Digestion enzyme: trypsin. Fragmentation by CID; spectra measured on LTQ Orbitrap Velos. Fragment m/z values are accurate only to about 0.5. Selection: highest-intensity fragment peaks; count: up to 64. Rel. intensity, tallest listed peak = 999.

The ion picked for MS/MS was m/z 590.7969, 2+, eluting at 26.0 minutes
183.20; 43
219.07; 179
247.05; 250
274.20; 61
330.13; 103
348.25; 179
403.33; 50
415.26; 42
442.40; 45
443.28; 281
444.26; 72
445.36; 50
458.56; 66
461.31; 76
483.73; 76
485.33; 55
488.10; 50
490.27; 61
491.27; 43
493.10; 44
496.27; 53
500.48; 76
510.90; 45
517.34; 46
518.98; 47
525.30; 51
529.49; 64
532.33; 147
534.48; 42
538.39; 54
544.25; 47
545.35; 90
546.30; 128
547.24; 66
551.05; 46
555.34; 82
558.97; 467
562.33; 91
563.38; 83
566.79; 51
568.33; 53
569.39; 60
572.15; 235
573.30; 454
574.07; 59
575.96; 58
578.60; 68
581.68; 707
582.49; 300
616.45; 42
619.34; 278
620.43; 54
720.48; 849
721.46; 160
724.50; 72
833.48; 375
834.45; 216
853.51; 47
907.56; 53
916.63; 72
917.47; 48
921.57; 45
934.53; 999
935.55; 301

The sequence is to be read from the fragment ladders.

Precursor: m/z 590.7969; charge: 2+; neutral mass: 1179.579 Da.

y fragments, read from the C-terminus, starting with one water and one proton (19.018):
y2 274.20: +255.18 = tentatively R + V, order unknown
y3 403.33: +129.13 = E
y4 532.33: +129.00 = E
y5 619.34: +87.01 = S
y6 720.48: +101.14 = T
y7 833.48: +113.00 = L/I
y8 934.53: +101.05 = T
Remainder from the last y ion to MH+: 246.06 = tentatively D + M, or F + V, or M(+15.99) + V, order unknown

b ions, from the N-terminus, starting at a proton (1.007):
b2 247.05: +246.04 = tentatively D + M, or F + V, or M(+15.99) + V, order unknown
b3 348.25: +101.20 = T
b4 461.31: +113.06 = L/I
b5 562.33: +101.02 = T
b 907.56: +345.23 = a gap, left open
Gap between the last b ion and the whole peptide (MH+, less water): 255.02 = tentatively R + V, order unknown

Combined: <246.04>TLTSEE<255.18>. These steps give only the mass of each gap. L = Leu or Ile.

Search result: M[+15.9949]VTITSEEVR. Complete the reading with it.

Gap 246.04 -> M[+15.9949]V (246.104)
Gap 255.18 -> VR (255.170)
The peptide's calculated mass is 1179.581 Da.

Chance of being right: 0.99
Peak assignments:
ion	m/z
a2	219.07
b2	247.05
y2	274.20
b3-H2O	330.13
b3	348.25
y3	403.33
b4-H2O	443.28
b4	461.31
y9++	517.34
y4	532.33
b5-H2O	544.25
b5-NH3	545.35
b5	562.33
precursor-H2O++	581.68
y5	619.34
y5 M+1	620.43
y6	720.48
y6 M+1	721.46
y7	833.48
y7 M+1	834.45
b8	907.56
y8	934.53
y8 M+1	935.55